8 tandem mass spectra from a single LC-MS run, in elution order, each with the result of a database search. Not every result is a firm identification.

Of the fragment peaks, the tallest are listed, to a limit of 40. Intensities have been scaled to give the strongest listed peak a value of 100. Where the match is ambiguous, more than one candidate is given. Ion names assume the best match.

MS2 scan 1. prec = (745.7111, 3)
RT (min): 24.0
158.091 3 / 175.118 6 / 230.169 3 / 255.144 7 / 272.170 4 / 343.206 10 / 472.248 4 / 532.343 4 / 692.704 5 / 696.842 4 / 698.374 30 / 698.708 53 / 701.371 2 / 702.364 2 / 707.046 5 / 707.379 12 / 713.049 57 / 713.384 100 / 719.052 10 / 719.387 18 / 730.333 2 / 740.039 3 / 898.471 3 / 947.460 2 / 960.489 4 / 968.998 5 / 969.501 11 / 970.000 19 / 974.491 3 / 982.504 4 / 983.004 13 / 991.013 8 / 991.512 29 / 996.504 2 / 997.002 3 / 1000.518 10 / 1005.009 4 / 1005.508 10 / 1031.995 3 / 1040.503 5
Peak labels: 175.118 is y1 | 272.170 is y2 | 343.206 is y3 | 472.248 is y4 | 730.333 is y6 | 158.091 is y1-NH3 | 255.144 is y2-NH3 | 532.343 is b4-H3PO4^2+ | 713.049 is precursor-H3PO4^3+ | 740.039 is precursor-NH3^3+ | 713.384 is precursor-H3PO4^3+ iso1
Top candidate: [+304.2071]-RK[+304.2071]TS[+79.9663]QSEEEEAPR
Estimated confidence: 0.75
Next best: [+304.2071]-RK[+304.2071]T[+79.9663]SQSEEEEAPR, probability 0.15
Same sequence; the site is what is uncertain.
Taxon: Homo sapiens

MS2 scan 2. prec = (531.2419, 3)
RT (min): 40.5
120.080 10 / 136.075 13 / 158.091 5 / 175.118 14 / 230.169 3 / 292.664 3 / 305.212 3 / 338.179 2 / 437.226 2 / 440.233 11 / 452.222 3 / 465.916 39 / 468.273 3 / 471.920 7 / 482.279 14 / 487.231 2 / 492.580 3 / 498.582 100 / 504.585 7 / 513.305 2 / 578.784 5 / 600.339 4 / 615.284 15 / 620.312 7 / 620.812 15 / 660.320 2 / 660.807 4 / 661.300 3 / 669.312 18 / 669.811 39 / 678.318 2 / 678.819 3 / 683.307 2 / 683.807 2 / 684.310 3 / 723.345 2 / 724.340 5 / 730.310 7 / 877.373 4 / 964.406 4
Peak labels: 175.118 is y1 | 338.179 is y2 | 452.222 is y3 | 615.284 is y4 | 730.310 is y5 | 877.373 is y6 | 964.406 is y7 | 158.091 is y1-NH3 | 440.233 is b5-H3PO4^2+ | 578.784 is b7-H3PO4^2+ | 660.320 is b8-H3PO4^2+ | 498.582 is precursor-H3PO4^3+ | 120.080 is F immonium | 136.075 is Y immonium | 305.212 is intact tag
Top candidate: [+304.2071]-S[+79.9663]RSFDYNYR
Estimated confidence: 0.95
Modifications: a TMTpro tag on the N-terminus and phosphorylation on S1 | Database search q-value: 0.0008 | Order not shown by the fragments: S1-R2

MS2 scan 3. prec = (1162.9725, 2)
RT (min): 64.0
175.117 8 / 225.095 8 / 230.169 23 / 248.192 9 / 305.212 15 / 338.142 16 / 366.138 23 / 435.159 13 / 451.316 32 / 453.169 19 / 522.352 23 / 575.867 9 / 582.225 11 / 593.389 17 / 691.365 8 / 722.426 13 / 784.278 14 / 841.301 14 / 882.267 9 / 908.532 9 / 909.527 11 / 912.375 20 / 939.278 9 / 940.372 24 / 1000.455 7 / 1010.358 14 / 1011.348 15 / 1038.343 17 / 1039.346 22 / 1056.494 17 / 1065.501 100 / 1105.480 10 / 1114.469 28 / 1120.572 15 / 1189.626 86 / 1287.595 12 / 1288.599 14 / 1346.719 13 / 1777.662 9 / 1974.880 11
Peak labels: 451.316 is y1 | 522.352 is y2 | 593.389 is y3 | 722.426 is y4 | 908.532 is y6 | 1287.595 is y9 | 366.138 is b3 | 453.169 is b4 | 882.267 is b7 | 939.278 is b8 | 1038.343 is b9 | 1189.626 is y9-H3PO4 | 435.159 is b4-H2O | 582.225 is b5-H2O | 784.278 is b7-H3PO4 | 841.301 is b8-H3PO4 | 940.372 is b9-H3PO4 | 338.142 is a3 | 1010.358 is a9 | 225.095 is internal-HS | 305.212 is intact tag | 1039.346 is b9 iso1 | 1288.599 is y9 iso1
Top candidate: [+42.0106]-ADHSFS[+79.9663]DGVPS[+79.9663]DSVEAAK[+304.2071]
Estimated confidence: 0.75
Next best: [+42.0106]-ADHS[+79.9663]FSDGVPS[+79.9663]DSVEAAK[+304.2071], probability 0.20
Same sequence; the site is what is uncertain.
Taxon: Homo sapiens

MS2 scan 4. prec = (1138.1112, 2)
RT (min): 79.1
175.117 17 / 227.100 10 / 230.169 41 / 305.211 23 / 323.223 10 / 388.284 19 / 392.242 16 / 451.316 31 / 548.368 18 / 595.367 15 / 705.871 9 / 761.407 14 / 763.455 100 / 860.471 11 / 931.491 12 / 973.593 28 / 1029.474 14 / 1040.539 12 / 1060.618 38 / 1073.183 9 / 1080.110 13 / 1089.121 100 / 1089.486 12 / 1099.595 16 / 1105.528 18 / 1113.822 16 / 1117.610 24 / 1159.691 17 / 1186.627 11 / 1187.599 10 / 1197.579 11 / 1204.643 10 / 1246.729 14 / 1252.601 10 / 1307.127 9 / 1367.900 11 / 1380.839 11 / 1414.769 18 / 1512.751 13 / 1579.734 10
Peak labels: 451.316 is y1 | 595.367 is y3 | 763.455 is y5 | 973.593 is y7 | 1060.618 is y8 | 1159.691 is y9 | 1246.729 is y10 | 392.242 is b1 | 1029.474 is b7 | 1512.751 is b12 | 761.407 is b5-H3PO4 | 860.471 is b6-H3PO4 | 1117.610 is b9-H3PO4 | 1197.579 is b9-H2O | 1204.643 is b10-H3PO4 | 1414.769 is b12-H3PO4 | 1089.121 is precursor-H3PO4^2+ | 305.211 is intact tag
Top candidate: [+304.2071]-SVSS[+79.9663]NVASVSPIPAGSK[+304.2071]
Estimated confidence: 0.60
Next best: [+304.2071]-SVS[+79.9663]SNVASVSPIPAGSK[+304.2071], probability 0.35
Same sequence; the site is what is uncertain.

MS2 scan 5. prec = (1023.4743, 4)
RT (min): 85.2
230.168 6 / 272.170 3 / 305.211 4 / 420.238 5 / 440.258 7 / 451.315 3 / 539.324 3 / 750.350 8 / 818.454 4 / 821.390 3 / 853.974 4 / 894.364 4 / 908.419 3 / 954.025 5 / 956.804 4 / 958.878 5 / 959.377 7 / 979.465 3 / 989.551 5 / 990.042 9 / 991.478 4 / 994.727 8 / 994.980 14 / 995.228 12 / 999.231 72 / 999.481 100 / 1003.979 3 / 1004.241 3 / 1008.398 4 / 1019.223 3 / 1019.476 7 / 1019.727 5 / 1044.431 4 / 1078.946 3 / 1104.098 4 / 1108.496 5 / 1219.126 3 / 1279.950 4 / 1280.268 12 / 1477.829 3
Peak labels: 272.170 is y2 | 440.258 is y4 | 539.324 is y5 | 1477.829 is y12 | 818.454 is y14^2+ | 853.974 is y15^2+ | 954.025 is y17^2+ | 989.551 is y18^2+ | 420.238 is b1 | 750.350 is b4 | 821.390 is b5 | 908.419 is b6 | 979.465 is b7 | 1108.496 is b8 | 894.364 is b14-H3PO4^2+ | 958.878 is b15-H3PO4^2+ | 1019.223 is precursor-NH3^4+ | 305.211 is intact tag | 959.377 is b15-H3PO4^2+ iso1 | 1019.476 is precursor-NH3^4+ iso1 | 1019.727 is precursor-NH3^4+ iso2
Top candidate: [+304.2071]-DSQDASAEQS[+79.9663]DHDDEVASLASASGGFGTK[+304.2071]VPAPR
Estimated confidence: 0.90
Modifications: a TMTpro tag on the N-terminus, phosphorylation on S10 and a TMTpro tag on K29 | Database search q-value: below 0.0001 | Taxon: Homo sapiens | Order not shown by the fragments: S2-D4, Q9-V16, S18-L19, S21-A22, S23-K29, P31-A32, P33-R34

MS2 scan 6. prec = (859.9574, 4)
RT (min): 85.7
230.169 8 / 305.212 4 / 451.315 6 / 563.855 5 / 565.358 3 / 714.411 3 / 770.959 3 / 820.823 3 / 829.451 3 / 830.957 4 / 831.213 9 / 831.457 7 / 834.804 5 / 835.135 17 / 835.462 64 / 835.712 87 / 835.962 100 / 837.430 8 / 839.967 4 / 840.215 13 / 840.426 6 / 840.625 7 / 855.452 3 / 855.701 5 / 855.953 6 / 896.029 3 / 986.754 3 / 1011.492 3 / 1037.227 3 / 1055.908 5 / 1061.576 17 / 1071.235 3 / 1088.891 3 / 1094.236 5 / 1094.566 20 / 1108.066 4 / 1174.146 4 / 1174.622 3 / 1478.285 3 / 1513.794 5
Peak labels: 451.315 is y1 | 565.358 is y2 | 563.855 is y4^2+ | 714.411 is y7^2+ | 770.959 is y8^2+ | 896.029 is y10^2+ | 855.452 is b6 | 837.430 is b6-H2O | 835.462 is precursor-H3PO4^4+ | 855.701 is precursor-NH3^4+ | 305.212 is intact tag | 835.712 is precursor-H3PO4^4+ iso1 | 835.962 is precursor-H3PO4^4+ iso2 | 855.953 is precursor-NH3^4+ iso1
Top candidate: [+304.2071]-STFAGSPERES[+79.9663]IHILSVDEK[+304.2071]NK[+304.2071]
Estimated confidence: 0.50
Next best: [+304.2071]-STFAGS[+79.9663]PERESIHILSVDEK[+304.2071]NK[+304.2071], probability 0.30; [+304.2071]-S[+79.9663]TFAGSPERESIHILSVDEK[+304.2071]NK[+304.2071], probability 0.05
Same sequence; the site is what is uncertain.
Taxon: Homo sapiens

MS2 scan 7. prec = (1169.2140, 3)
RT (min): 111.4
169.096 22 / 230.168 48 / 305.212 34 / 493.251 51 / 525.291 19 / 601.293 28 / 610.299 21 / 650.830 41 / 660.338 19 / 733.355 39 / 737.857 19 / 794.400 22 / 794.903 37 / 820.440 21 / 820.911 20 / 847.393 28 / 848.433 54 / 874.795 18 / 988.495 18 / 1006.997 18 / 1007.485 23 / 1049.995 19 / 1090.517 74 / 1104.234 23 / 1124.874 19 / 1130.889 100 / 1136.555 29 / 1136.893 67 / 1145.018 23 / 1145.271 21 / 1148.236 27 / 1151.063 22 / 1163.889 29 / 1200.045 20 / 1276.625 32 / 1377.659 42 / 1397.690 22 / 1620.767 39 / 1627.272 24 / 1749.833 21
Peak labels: 733.355 is y6 | 847.393 is y7 | 1090.517 is y10 | 1276.625 is y12 | 1377.659 is y13 | 1620.767 is y16 | 1749.833 is y17 | 848.433 is b6 | 493.251 is b7^2+ | 601.293 is b9-H3PO4^2+ | 650.830 is b10-H3PO4^2+ | 737.857 is b12-H3PO4^2+ | 794.400 is b13-H3PO4^2+ | 1200.045 is b21-NH3^2+ | 820.440 is a6 | 1136.555 is precursor-H3PO4^3+ | 169.096 is internal-PA | 305.212 is intact tag | 794.903 is b13-H3PO4^2+ iso1 | 1136.893 is precursor-H3PO4^3+ iso1
Top candidate: [+304.2071]-TEQGGAHFS[+79.9663]VSSLAEGSVTSVGSVNPAENFR
Estimated confidence: 0.70
Next best: [+304.2071]-TEQGGAHFSVSS[+79.9663]LAEGSVTSVGSVNPAENFR, probability 0.10; [+304.2071]-TEQGGAHFSVS[+79.9663]SLAEGSVTSVGSVNPAENFR, probability 0.05
Same sequence; the site is what is uncertain.
Taxon: Homo sapiens

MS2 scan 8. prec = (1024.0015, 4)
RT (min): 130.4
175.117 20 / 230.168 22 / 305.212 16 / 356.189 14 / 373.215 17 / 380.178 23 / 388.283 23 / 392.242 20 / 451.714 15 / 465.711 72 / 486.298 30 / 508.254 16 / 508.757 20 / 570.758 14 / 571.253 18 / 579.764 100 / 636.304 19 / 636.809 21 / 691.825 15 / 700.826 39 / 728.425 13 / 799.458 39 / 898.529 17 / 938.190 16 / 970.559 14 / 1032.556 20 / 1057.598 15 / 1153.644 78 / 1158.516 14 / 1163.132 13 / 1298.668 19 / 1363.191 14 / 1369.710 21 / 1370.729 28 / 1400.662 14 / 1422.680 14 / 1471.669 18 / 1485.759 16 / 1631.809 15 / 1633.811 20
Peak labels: 175.117 is y1 | 373.215 is y3 | 486.298 is y4 | 728.425 is y6 | 799.458 is y7 | 898.529 is y8 | 1153.644 is y11 | 1369.710 is y13 | 1631.809 is y15 | 1032.556 is y16^2+ | 392.242 is b1 | 380.178 is b4^2+ | 465.711 is b6^2+ | 1158.516 is b8 | 579.764 is b8^2+ | 636.304 is b9^2+ | 700.826 is b10^2+ | 356.189 is y3-NH3 | 570.758 is b8-H2O^2+ | 571.253 is b8-NH3^2+ | 691.825 is b10-H2O^2+ | 305.212 is intact tag | 636.809 is b9^2+ iso1
Top candidate: [+304.2071]-SHDDGNIDLESDS[+79.9663]FLK[+304.2071]FDSEPSAVALELPTR
Estimated confidence: 0.75
Next best: [+304.2071]-SHDDGNIDLES[+79.9663]DSFLK[+304.2071]FDSEPSAVALELPTR, probability 0.20
Same sequence; the site is what is uncertain.
Taxon: Homo sapiens

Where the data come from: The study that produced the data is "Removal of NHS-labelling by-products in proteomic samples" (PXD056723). Species in the dataset: Homo sapiens and Bos taurus. The study develops a post-labelling treatment to reverse over-labelling of serine, threonine and tyrosine residues by NHS-ester isobaric (TMT) reagents, aiming to improve identification and quantitation. A BSA/casein digest was treated with methanol, ammonium hydroxide, hydroxylamine or methylamine, and TMTpro-labelled Expi293 human cell peptides were quenched with Tris, hydroxylamine or methylamine, then pooled and phospho-enriched to test compatibility with phosphopeptides. The proteins underwent trypsin digestion. Precursors were fragmented using HCD; instrument: Orbitrap Ascend.